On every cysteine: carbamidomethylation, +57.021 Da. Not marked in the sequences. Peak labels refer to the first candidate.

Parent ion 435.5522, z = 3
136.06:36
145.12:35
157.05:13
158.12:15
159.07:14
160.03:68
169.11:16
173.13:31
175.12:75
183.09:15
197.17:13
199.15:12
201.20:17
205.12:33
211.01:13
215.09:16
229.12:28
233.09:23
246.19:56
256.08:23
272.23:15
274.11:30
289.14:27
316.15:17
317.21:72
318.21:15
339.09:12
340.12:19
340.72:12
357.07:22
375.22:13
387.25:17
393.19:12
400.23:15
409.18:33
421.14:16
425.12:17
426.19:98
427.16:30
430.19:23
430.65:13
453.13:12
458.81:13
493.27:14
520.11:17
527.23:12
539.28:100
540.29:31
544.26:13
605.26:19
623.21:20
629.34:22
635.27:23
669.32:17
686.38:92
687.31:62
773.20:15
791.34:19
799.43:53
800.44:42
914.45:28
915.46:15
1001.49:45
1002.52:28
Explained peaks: 175.12 y1 | 289.14 y2 | 145.12 y2++ | 426.19 y3 | 539.28 y4 | 686.38 y5 | 799.43 y6 | 400.23 y6++ | 914.45 y7 | 1001.49 y8 | 233.09 b2 | 157.05 y1-H2O | 158.12 y1-NH3 | 409.18 y3-NH3 | 669.32 y5-NH3 | 215.09 b2-H2O | 205.12 a2 | 427.16 y3 isotope | 540.29 y4 isotope | 915.46 y7 isotope | 1002.52 y8 isotope
Leading candidate: MTASDLFLHNR, 99%
Molecular formula: C56H89N17O17S
Calculated mass: 1303.6343 Da
Precursor error: +0.4 ppm
Protein match: Phosphoenolpyruvate carboxylase (ppc, Q117S5)
Position in protein: 21-31
Organism: Trichodesmium erythraeum
Observed mass: 1303.635 Da
Residues whose order the peaks leave open: M1-T2

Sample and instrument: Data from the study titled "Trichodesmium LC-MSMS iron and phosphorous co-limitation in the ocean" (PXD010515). Source organism: Trichodesmium erythraeum IMS101. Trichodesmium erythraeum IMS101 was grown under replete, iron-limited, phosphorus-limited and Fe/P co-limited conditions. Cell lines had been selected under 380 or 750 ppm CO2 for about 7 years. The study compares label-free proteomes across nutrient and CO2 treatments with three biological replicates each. Sample details: strain: IMS101. The proteins had been digested by trypsin. The spectra were recorded on Orbitrap Fusion. Expect fragment mass errors of up to 0.5 m/z.